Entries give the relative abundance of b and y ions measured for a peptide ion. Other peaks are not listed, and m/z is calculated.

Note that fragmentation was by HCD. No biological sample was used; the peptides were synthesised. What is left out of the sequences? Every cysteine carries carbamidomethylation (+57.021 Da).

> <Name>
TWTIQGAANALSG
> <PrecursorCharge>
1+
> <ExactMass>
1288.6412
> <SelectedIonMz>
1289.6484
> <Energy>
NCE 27
mass/charge	rel. int.	Ion
288.134	0.240	b2
389.182	0.290	b3
502.266	0.160	b4
630.325	0.140	b5
660.331	0.260	y8
687.346	0.180	b6
758.383	0.100	b7
788.390	0.340	y9
829.420	0.210	b8
943.463	0.230	b9
1014.500	1.000	b10
1127.584	0.230	b11

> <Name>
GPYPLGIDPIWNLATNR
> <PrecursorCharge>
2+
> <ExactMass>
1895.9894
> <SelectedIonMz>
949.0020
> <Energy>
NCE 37
mass/charge	rel. int.	Ion
155.081	0.310	b2
175.119	0.070	y1
289.162	0.020	y2
318.145	0.070	b3
390.210	0.040	y3
415.198	0.030	b4
461.247	0.070	y4
528.282	0.010	b5
542.799	0.010	y9^2
574.331	0.050	y5
585.303	0.020	b6
688.374	0.100	y6
874.453	0.130	y7
987.537	0.030	y8
1084.590	1.000	y9
1199.617	0.180	y10
1312.701	0.040	y11
1369.722	0.140	y12
1482.806	0.040	y13
1579.859	0.060	y14
1742.922	0.010	y15

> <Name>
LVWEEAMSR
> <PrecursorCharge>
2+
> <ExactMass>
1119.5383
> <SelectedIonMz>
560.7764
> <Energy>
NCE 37
mass/charge	rel. int.	Ion
175.119	0.250	y1
213.160	0.150	b2
262.151	0.070	y2
393.191	0.090	y3
464.229	0.360	y4
593.271	0.590	y5
722.314	0.630	y6
908.393	1.000	y7
1007.461	0.100	y8

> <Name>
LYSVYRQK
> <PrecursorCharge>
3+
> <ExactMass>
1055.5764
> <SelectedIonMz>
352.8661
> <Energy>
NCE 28
mass/charge	rel. int.	Ion
147.113	0.060	y1
275.171	0.020	y2
277.155	0.030	b2
297.672	0.090	y4^2
347.206	0.170	y5^2
390.722	0.470	y6^2
431.272	0.120	y3
463.255	0.060	b4
472.253	0.300	y7^2
594.336	1.000	y4
693.404	0.390	y5
780.436	0.580	y6

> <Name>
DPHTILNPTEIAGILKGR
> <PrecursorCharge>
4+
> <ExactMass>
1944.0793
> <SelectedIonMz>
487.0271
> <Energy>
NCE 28
mass/charge	rel. int.	Ion
175.119	0.030	y1
213.087	0.010	b2
232.140	0.090	y2
237.163	0.050	y4^2
322.216	0.060	y6^2
339.184	0.030	b6^2
350.146	0.050	b3
357.735	0.140	y7^2
360.235	0.150	y3
385.568	0.940	y11^3
396.206	0.050	b7^2
414.277	0.240	y8^2
451.194	0.090	b4
473.319	0.210	y4
478.798	0.400	y9^2
529.322	0.480	y10^2
564.278	0.280	b5
577.848	1.000	y11^2
578.340	0.580	y16^3
586.404	0.040	y5
634.870	0.060	y12^2
643.425	0.250	y6
677.362	0.300	b6
714.462	0.300	y7
791.405	0.250	b7
827.546	0.090	y8
956.589	0.070	y9
1057.636	0.060	y10